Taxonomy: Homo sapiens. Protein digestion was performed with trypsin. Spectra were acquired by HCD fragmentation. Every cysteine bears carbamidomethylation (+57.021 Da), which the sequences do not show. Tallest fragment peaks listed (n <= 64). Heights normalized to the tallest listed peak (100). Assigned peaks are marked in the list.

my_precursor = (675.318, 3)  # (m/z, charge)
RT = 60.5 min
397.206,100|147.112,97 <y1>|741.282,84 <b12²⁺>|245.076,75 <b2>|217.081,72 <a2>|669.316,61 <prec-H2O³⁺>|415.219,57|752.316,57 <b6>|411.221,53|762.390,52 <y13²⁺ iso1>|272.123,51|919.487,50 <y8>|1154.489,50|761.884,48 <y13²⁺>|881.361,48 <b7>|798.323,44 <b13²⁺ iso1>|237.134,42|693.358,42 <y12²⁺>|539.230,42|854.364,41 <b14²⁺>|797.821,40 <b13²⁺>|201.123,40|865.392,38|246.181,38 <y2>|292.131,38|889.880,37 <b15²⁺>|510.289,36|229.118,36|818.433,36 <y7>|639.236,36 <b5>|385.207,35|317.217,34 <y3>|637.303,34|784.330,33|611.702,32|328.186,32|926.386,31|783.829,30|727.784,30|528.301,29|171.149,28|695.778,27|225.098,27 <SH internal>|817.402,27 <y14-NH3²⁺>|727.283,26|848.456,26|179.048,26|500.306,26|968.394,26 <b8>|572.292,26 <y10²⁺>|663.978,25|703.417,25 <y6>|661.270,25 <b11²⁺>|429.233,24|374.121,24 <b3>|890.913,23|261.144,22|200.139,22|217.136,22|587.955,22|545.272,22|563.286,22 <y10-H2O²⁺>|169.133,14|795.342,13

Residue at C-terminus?
K = lysine.

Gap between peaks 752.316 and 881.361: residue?
The gap comes to 129.045. The residue that fits is glutamate (E), residue mass 129.043.

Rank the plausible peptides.
1) DEEQHLESHTDCILAVK (confidence 99%)